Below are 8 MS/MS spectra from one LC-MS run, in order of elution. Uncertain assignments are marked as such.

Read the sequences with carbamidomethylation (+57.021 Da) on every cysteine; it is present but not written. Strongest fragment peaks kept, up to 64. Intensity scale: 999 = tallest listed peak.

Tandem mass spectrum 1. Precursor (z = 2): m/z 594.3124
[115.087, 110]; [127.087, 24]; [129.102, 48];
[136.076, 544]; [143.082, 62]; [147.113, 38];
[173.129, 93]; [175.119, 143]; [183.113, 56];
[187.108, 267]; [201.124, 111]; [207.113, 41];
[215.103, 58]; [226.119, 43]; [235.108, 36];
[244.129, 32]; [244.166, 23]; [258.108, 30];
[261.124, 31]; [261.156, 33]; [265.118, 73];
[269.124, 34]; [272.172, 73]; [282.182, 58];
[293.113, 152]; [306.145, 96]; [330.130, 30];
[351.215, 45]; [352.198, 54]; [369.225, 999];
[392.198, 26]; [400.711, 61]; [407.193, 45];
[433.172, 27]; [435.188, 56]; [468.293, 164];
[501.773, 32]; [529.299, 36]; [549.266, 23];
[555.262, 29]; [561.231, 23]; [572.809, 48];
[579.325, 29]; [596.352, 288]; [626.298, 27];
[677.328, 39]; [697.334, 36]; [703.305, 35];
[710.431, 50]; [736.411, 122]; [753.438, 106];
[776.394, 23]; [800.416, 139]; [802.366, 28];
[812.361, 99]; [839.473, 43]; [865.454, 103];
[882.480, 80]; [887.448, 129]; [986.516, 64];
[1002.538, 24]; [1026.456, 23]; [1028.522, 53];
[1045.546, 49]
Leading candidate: AAYER[+0.9840]QVPPR (confidence 0.80); or AAYERQ[+0.9840]VPPR (confidence 0.15)
Peak labels (best match):
mz,ion
175.12,y1
272.17,y2
369.23,y3
468.29,y4
596.35,y5
753.44,y6
882.48,y7
1045.55,y8
143.08,b2
306.15,b3
435.19,b4
351.22,y3-H2O
352.20,y3-NH3
579.33,y5-NH3
736.41,y6-NH3
865.45,y7-NH3
1028.52,y8-NH3
703.31,b6-NH3
115.09,a2
407.19,a4
207.11,internal-AY-CO
235.11,internal-AY
265.12,internal-YE-CO
293.11,internal-YE
136.08,imm Y

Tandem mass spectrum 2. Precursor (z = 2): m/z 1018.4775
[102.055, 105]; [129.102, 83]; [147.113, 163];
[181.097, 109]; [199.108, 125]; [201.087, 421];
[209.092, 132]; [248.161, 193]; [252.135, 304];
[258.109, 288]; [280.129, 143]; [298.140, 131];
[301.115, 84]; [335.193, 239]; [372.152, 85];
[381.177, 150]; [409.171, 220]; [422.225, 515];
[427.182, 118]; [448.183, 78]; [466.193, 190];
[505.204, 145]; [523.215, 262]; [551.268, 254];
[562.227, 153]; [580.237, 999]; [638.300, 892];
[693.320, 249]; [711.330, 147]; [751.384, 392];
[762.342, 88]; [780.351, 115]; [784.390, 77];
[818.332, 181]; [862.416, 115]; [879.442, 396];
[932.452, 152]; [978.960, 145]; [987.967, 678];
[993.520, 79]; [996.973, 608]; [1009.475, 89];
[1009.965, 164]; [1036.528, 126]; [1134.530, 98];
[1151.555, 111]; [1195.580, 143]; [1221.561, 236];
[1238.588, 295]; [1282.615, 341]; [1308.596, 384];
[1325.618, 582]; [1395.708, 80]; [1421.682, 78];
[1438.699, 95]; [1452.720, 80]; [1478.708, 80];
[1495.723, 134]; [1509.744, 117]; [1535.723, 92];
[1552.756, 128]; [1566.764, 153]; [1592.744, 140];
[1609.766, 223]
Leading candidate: EPAEGGGLSSDR[+0.9840]QLSESSTK (confidence 0.85); or EPAEGGGLSSDRQ[+0.9840]LSESSTK (confidence 0.15)
Modified residues: citrullination on R12; Matched intensity: 72%; Backbone bonds with an ion: 17 of 19
Peak labels (best match):
mz,ion
147.11,y1
248.16,y2
335.19,y3
422.23,y4
551.27,y5
638.30,y6
751.38,y7
879.44,y8
1036.53,y9
1151.56,y10
1238.59,y11
1325.62,y12
1438.70,y13
1495.72,y14
1552.76,y15
1609.77,y16
298.14,b3
427.18,b4
711.33,b8
129.10,y1-H2O
862.42,y8-NH3
1134.53,y10-NH3
1221.56,y11-NH3
1308.60,y12-NH3
1421.68,y13-NH3
1478.71,y14-NH3
1535.72,y15-NH3
1592.74,y16-NH3
209.09,b2-H2O
280.13,b3-H2O
409.17,b4-H2O
466.19,b5-H2O
523.22,b6-H2O
580.24,b7-H2O
693.32,b8-H2O
780.35,b9-H2O
102.06,a1
199.11,a2
1009.48,prec-H2O^2
1009.97,prec-NH3^2
201.09,internal-AE
258.11,internal-AEG
301.12,internal-EGGG

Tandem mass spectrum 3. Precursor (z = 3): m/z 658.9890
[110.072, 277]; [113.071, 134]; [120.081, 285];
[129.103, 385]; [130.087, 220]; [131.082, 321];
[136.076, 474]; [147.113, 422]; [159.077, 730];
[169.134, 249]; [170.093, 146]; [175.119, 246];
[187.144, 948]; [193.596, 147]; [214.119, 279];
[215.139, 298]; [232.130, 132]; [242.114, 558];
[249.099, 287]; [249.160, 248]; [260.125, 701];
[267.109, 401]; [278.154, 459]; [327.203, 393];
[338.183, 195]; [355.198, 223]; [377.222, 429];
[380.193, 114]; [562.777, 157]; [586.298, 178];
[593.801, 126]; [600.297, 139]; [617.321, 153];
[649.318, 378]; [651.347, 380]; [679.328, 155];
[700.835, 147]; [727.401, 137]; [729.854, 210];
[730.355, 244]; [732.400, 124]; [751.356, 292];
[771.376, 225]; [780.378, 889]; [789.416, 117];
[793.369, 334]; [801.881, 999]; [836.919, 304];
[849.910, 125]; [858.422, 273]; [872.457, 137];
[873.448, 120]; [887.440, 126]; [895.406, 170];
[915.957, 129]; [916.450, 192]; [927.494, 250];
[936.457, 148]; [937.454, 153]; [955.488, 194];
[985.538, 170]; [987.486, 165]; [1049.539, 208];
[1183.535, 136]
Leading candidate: TGTITTFEHAHN[+0.9840]MRVMK (confidence 0.95)
Modified residues: deamidation on N12; Matched intensity: 55%; Backbone bonds with an ion: 12 of 16
Peak labels:
mz,ion
147.11,y1
278.15,y2
377.22,y3
916.45,y7
987.49,y8
562.78,y9^2
700.84,y11^2
751.36,y12^2
801.88,y13^2
858.42,y14^2
937.45,y16^2
159.08,b2
260.13,b3
129.10,y1-H2O
130.09,y1-NH3
793.37,y13-NH3^2
849.91,y14-NH3^2
242.11,b3-H2O
355.20,b4-H2O
131.08,a2
232.13,a3
187.14,internal-TI-CO
215.14,internal-TI
249.10,internal-EH-H2O
267.11,internal-EH
110.07,imm H
120.08,imm F

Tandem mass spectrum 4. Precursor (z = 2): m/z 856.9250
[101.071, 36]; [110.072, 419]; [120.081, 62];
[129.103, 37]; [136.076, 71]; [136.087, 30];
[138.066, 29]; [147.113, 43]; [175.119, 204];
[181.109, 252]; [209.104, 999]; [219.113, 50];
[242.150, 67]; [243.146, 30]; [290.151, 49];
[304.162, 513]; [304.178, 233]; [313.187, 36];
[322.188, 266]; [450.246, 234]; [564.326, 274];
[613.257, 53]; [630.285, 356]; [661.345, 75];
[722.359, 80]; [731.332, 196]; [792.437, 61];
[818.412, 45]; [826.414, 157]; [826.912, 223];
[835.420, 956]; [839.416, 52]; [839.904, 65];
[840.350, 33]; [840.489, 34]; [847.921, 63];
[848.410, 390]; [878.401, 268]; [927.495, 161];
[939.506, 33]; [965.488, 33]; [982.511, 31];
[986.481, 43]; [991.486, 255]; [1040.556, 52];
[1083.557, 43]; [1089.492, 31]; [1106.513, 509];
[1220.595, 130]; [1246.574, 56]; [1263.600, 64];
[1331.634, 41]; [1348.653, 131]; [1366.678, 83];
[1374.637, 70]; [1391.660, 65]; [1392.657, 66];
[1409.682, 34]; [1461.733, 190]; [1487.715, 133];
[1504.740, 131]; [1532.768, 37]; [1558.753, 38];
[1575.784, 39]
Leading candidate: HALQR[+0.9840]DIFTPNDER (confidence 0.99)
Modified residues: citrullination on R5; Matched intensity: 67%; Backbone bonds with an ion: 11 of 13
Peak labels:
mz,ion
175.12,y1
304.16,y2
630.29,y5
731.33,y6
878.40,y7
991.49,y8
1106.51,y9
1263.60,y10
1391.66,y11
1504.74,y12
1575.78,y13
209.10,b2
322.19,b3
450.25,b4
722.36,b6
982.51,b8
1083.56,b9
1409.68,b12
613.26,y5-NH3
1089.49,y9-NH3
1246.57,y10-NH3
1374.64,y11-NH3
1487.72,y12-NH3
1558.75,y13-NH3
304.18,b3-H2O
818.41,b7-NH3
965.49,b8-NH3
1392.66,b12-NH3
181.11,a2
847.92,prec-H2O^2
848.41,prec-NH3^2
242.15,internal-LQ
313.19,internal-ALQ
101.07,imm Q
110.07,imm H
120.08,imm F

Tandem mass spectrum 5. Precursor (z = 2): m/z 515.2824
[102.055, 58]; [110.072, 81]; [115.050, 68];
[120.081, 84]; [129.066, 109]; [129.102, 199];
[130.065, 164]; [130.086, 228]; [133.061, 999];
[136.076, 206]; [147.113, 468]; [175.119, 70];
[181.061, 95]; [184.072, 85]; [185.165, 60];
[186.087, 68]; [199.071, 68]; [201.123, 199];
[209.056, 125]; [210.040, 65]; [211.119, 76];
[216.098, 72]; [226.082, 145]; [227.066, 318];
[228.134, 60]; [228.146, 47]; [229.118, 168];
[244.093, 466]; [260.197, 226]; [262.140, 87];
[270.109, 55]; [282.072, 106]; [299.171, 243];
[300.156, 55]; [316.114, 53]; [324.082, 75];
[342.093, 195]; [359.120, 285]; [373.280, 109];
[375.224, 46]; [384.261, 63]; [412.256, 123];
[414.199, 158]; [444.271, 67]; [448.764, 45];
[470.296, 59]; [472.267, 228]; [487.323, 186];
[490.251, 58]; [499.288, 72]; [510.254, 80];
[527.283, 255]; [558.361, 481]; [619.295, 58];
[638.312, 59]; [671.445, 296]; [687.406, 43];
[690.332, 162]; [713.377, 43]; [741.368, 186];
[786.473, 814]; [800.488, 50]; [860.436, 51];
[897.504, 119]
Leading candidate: N[+0.9840]QDLANLIK (confidence 0.65); or NQ[+0.9840]DLANLIK (confidence 0.30)
Peak labels (best match):
mz,ion
147.11,y1
260.20,y2
373.28,y3
487.32,y4
558.36,y5
671.45,y6
786.47,y7
244.09,b2
359.12,b3
129.10,y1-H2O
130.09,y1-NH3
470.30,y4-NH3
897.50,y8-NH3
448.76,y8-H2O^2
226.08,b2-H2O
227.07,b2-NH3
342.09,b3-NH3
216.10,a2
186.09,internal-AN
201.12,internal-DL-CO
228.13,internal-NL
229.12,internal-DL
299.17,internal-LAN
300.16,internal-DLA
412.26,internal-LANL
414.20,internal-DLAN

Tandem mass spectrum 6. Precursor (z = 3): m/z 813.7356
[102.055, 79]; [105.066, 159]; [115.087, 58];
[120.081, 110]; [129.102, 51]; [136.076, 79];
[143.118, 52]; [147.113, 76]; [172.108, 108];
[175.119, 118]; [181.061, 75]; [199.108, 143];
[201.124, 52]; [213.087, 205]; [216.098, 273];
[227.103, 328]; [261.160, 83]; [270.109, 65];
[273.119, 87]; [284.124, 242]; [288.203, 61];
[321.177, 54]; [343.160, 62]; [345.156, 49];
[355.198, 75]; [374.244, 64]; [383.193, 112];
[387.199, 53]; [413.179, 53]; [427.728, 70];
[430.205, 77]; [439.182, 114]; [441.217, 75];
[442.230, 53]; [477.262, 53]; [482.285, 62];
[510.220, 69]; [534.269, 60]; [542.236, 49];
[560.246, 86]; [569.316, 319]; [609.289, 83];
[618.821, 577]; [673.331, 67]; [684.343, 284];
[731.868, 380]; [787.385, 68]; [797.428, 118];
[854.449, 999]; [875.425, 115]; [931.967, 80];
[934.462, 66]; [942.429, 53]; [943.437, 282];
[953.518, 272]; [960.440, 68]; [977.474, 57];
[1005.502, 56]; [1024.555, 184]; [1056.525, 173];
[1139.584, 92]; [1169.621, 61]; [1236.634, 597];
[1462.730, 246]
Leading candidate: SQGR[+0.9840]FLGTEPEPDAVGLDSGHIR (confidence 0.90); or SQ[+0.9840]GRFLGTEPEPDAVGLDSGHIR (confidence 0.10)
Modified residues: citrullination on R4; Matched intensity: 79%; Backbone bonds with an ion: 17 of 22
Peak labels (best match):
mz,ion
175.12,y1
288.20,y2
482.29,y4
569.32,y5
684.34,y6
797.43,y7
854.45,y8
427.73,y8^2
953.52,y9
477.26,y9^2
1024.56,y10
1139.58,y11
1236.63,y12
618.82,y12^2
1462.73,y14
731.87,y14^2
875.43,y17^2
931.97,y18^2
1005.50,y19^2
216.10,b2
273.12,b3
430.21,b4
977.47,b9
787.39,y15-H2O^2
413.18,b4-NH3
560.25,b5-NH3
673.33,b6-NH3
960.44,b9-NH3
199.11,internal-EP-CO
213.09,internal-PD
227.10,internal-EP
261.16,internal-FL
284.12,internal-PDA
343.16,internal-DAVG
383.19,internal-PDAV
439.18,internal-PEPD
510.22,internal-PEPDA
609.29,internal-PEPDAV
102.06,imm E
120.08,imm F

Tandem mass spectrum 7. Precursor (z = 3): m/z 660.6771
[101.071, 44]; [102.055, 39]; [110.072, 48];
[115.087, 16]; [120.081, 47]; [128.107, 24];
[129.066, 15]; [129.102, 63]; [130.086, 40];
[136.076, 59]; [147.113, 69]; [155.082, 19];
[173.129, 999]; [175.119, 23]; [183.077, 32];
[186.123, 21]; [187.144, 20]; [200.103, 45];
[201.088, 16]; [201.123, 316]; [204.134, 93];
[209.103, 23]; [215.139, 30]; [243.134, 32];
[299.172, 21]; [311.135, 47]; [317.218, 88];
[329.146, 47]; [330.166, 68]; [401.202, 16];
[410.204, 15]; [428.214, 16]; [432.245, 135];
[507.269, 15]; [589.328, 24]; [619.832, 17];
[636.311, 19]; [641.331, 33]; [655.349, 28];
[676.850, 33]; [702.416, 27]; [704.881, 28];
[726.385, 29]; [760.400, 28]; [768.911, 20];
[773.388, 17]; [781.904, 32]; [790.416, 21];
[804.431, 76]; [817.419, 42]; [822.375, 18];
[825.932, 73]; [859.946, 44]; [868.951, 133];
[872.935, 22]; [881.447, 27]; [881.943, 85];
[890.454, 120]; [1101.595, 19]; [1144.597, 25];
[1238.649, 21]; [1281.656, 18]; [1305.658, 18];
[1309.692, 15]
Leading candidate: SLEAQVAHADQQLR[+0.9840]DLGK (confidence 0.45); or SLEAQVAHADQ[+0.9840]QLRDLGK (confidence 0.25); or SLEAQVAHADQQ[+0.9840]LRDLGK (confidence 0.25)
Peak labels (best match):
mz,ion
147.11,y1
204.13,y2
317.22,y3
432.25,y4
589.33,y5
702.42,y6
1144.60,y10
1281.66,y11
641.33,y11^2
676.85,y12^2
726.39,y13^2
790.42,y14^2
825.93,y15^2
890.45,y16^2
201.12,b2
330.17,b3
401.20,b4
129.10,y1-H2O
130.09,y1-NH3
186.12,y2-H2O
781.90,y14-NH3^2
817.42,y15-NH3^2
881.45,y16-H2O^2
881.94,y16-NH3^2
410.20,b8-NH3^2
173.13,a2
183.08,internal-EA-H2O
200.10,internal-AQ
201.09,internal-EA
209.10,internal-AH
215.14,internal-LE-CO
243.13,internal-LE
299.17,internal-AQV
311.14,internal-EAQ-H2O
329.15,internal-EAQ
428.21,internal-EAQV
101.07,imm Q
102.06,imm E
110.07,imm H

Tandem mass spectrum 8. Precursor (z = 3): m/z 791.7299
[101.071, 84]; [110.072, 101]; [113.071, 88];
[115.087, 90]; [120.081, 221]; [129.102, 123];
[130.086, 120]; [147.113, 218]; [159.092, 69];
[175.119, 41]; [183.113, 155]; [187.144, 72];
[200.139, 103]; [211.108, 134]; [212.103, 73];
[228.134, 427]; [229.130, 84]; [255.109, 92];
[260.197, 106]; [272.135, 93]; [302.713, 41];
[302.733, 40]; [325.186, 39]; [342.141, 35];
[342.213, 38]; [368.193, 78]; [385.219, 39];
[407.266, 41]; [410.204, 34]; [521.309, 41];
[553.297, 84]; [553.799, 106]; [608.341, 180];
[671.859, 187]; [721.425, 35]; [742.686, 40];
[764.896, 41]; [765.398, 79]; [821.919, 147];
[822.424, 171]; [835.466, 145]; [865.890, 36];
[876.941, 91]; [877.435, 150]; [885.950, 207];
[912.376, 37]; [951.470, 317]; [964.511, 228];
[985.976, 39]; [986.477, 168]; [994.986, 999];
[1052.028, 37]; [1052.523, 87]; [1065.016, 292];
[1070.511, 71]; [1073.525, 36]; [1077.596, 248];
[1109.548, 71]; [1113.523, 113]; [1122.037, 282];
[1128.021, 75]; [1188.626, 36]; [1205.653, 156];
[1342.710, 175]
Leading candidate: INR[+0.9840]SMQNWHQLENLSNFIK (confidence 0.99)
Modified residues: citrullination on R3; Matched intensity: 78%; Backbone bonds with an ion: 17 of 18
Peak labels:
mz,ion
147.11,y1
260.20,y2
407.27,y3
521.31,y4
608.34,y5
721.43,y6
835.47,y7
964.51,y8
1077.60,y9
1205.65,y10
1342.71,y11
671.86,y11^2
764.90,y12^2
821.92,y13^2
885.95,y14^2
951.47,y15^2
994.99,y16^2
1073.53,y17^2
228.13,b2
385.22,b3
129.10,y1-H2O
130.09,y1-NH3
1188.63,y10-NH3
876.94,y14-H2O^2
877.44,y14-NH3^2
985.98,y16-H2O^2
986.48,y16-NH3^2
1065.02,y17-NH3^2
1122.04,y18-NH3^2
211.11,b2-NH3
368.19,b3-NH3
200.14,a2
272.14,internal-NR[+0.9840]
101.07,imm Q
110.07,imm H
120.08,imm F
159.09,imm W
822.42,y13^2 isotope

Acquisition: The sample comes from Homo sapiens. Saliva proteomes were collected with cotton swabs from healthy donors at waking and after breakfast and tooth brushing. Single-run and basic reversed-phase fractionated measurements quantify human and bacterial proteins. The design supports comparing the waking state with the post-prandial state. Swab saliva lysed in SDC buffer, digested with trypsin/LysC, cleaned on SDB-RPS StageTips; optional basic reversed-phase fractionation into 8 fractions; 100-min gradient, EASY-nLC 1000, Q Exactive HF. Sample details: material: saliva; clinical group: healthy; fraction: 4. Enzyme used for proteolysis: trypsin. Fragmentation technique: HCD.